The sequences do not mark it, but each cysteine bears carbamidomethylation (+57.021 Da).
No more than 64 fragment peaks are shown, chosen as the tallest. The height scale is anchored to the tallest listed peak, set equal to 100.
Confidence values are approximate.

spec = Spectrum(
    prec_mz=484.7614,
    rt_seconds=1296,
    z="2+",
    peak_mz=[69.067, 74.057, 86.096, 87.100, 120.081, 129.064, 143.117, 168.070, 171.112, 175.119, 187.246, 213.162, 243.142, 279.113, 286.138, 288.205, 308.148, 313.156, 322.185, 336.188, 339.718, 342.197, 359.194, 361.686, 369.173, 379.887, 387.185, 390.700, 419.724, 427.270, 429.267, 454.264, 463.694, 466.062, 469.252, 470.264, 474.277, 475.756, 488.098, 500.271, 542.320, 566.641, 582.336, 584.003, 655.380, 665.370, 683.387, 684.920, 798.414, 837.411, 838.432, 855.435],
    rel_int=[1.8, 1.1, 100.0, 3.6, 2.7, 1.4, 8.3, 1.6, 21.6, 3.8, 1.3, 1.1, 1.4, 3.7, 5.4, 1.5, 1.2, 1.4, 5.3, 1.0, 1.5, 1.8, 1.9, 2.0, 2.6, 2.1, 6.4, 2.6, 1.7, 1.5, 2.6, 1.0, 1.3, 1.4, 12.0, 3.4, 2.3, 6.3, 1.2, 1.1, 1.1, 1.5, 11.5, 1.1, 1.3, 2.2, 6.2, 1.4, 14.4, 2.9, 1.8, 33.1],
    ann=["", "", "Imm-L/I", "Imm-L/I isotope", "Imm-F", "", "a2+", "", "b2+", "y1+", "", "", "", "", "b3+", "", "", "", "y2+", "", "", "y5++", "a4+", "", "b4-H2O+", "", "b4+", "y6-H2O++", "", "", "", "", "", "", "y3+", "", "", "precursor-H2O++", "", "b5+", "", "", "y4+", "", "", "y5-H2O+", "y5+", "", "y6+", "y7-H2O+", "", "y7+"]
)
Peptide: IGDTIFFR
Posterior probability: 99%
PTMs: none; Chemical formula: C46H69N11O12; Theoretical neutral mass: 967.5127 Da; Mass error: -4.6 ppm; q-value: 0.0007; Organism: Equus caballus

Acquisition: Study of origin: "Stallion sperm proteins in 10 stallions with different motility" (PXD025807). Sampled organism(s): Equus caballus. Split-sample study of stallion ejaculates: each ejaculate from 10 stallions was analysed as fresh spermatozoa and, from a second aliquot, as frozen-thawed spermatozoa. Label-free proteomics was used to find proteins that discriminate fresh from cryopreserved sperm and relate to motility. Protease used: trypsin. Fragmentation by CID.